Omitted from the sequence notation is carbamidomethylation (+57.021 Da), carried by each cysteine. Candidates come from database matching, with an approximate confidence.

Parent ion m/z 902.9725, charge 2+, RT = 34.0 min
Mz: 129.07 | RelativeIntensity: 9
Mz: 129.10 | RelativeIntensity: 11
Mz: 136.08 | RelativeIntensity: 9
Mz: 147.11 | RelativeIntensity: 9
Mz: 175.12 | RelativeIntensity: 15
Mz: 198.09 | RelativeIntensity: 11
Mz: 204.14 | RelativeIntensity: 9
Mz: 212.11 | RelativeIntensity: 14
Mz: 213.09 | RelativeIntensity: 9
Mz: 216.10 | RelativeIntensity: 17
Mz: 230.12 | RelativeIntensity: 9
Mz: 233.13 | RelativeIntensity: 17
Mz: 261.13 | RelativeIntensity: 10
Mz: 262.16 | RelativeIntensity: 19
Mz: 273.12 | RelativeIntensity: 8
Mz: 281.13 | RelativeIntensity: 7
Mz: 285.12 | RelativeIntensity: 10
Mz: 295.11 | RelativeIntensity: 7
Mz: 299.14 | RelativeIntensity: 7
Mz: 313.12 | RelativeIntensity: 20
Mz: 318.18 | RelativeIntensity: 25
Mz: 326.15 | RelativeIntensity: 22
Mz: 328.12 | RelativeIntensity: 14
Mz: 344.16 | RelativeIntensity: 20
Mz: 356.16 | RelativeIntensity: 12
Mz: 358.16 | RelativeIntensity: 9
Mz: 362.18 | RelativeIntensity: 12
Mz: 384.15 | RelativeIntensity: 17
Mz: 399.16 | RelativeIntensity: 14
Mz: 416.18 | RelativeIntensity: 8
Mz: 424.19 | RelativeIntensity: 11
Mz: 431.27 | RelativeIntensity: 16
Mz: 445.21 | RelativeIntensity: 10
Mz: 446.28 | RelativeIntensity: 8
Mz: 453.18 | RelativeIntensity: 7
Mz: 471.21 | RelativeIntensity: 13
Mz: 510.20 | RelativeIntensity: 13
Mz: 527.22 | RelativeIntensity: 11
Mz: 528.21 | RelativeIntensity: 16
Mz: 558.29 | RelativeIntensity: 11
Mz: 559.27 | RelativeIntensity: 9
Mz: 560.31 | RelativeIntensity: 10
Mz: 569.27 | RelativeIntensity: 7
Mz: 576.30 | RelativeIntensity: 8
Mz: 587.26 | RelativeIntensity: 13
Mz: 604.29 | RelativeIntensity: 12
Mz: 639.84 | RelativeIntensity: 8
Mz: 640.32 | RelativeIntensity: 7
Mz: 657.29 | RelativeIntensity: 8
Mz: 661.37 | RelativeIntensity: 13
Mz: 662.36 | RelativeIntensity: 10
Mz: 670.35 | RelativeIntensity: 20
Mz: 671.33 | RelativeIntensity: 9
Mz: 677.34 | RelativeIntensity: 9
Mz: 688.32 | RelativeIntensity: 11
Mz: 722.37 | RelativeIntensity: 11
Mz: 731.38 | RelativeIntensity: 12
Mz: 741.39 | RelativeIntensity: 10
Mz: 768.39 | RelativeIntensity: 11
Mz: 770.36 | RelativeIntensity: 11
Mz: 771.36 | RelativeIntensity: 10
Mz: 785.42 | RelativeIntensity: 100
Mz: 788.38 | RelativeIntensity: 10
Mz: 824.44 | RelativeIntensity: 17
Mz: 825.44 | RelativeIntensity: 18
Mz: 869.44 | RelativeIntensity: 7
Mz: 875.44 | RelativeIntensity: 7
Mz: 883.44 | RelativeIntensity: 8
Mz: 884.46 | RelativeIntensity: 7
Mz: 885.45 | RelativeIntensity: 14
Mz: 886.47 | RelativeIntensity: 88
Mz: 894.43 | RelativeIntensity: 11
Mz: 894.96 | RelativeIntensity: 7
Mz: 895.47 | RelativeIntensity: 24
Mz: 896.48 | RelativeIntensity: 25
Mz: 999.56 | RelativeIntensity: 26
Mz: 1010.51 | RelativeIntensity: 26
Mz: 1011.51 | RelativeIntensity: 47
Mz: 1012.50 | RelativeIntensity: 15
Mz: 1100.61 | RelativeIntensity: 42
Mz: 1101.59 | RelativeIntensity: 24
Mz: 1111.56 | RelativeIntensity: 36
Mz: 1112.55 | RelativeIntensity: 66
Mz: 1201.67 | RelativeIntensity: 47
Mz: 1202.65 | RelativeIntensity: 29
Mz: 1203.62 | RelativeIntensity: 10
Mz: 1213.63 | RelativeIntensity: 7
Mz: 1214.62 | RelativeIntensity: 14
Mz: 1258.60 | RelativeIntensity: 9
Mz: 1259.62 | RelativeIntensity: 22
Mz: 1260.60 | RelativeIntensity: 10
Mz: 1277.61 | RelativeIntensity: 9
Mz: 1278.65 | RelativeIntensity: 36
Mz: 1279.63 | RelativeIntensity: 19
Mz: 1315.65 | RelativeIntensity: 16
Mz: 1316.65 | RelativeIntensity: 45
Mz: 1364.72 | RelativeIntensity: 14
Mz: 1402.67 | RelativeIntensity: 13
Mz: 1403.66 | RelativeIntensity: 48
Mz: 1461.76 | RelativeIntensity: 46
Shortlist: {"AGTNPYTTITPQEINGK": "secure, 99%"}
Modified residues: none
Chemical formula: C78H125N21O28
Error: +16.7 ppm
Bonds covered: 14 of 16
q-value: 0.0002
From protein: Alpha-actinin-1 (ACTN1, P12814)
Residues: 587-603
Species: Homo sapiens
Observed mass: 1803.930 Da
Order taken from the database: A1-G2, P11-Q12
Peak identities: 785.42 is y7 | 886.47 is y8 | 1201.67 is y11 | 1461.76 is y13 | 1100.61 is y10 | 999.56 is y9 | 318.18 is y3 | 326.15 is b4-H2O | 344.16 is b4 | 670.35 is y6-H2O | 431.27 is y4 | 1364.72 is y12 | 212.11 is b3-H2O | 587.26 is b6-NH3 | 604.29 is b6 | 731.38 is y13^2 | 894.43 is precursor-NH3^2 | 424.19 is b5-NH3 | 768.39 is y7-NH3 | 129.10 is y1-H2O | 560.31 is y5 | 230.12 is b3 | 136.08 is immonium Y | 204.14 is y2 | 147.11 is y1 | 671.33 is y6-NH3 | 129.07 is b2 | 273.12 is internal-GTN | 869.44 is y8-NH3

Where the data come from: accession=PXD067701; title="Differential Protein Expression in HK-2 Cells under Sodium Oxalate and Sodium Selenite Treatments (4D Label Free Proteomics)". This one is from Homo sapiens. Sample conditions: strain: HK-2; material: cells; treatment: sodium oxalate. Digestion enzyme: trypsin. Recorded with HCD fragmentation (instrument: Q Exactive).